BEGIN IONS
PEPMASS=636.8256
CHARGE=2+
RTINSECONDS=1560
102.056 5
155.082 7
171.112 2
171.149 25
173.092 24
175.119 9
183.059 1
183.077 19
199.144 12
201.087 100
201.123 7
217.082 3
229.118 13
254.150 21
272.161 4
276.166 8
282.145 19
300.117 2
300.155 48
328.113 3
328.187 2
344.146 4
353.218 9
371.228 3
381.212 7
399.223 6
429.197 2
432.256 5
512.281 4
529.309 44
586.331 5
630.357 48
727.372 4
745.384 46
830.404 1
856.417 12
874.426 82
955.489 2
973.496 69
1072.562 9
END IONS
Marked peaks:
a1	102.056
int(PG)	155.082
int(AV)	171.112
int(VV-CO)	171.149
a2	173.092
y1	175.119
b2-H2O	183.077
int(VV)	199.144
b2	201.087
int(VT)	201.123
int(DT)	217.082
int(VE)	229.118
int(PGV)	254.150
a3	272.161
y2	276.166
b3-H2O	282.145
b3	300.155
int(VVE)	328.187
int(VED)	344.146
a4	371.228
b4-H2O	381.212
b4	399.223
y4	432.256
y5-NH3	512.281
y5	529.309
y6	630.357
y7-H2O	727.372
y7	745.384
y8-H2O	856.417
y8	874.426
y9-H2O	955.489
y9	973.496
y10	1072.562
Match: EAVVEDTPGVTR
Match probability: 99%
Could also be: none
Calculated mass: 1271.6357 Da
Mass error: +0.7 ppm
Share of listed intensity explained: 97%
Bonds covered: 9 of 11
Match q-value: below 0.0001
Measured neutral mass: 1271.637 Da

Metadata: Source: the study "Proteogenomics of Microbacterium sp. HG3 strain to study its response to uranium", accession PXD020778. The biological material was derived from Microbacterium sp. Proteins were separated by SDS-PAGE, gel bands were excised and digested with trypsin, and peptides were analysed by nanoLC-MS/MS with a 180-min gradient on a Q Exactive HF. Experimental condition: strain: HG3. Protein cleavage by trypsin. The mass spectrometer was Q Exactive HF.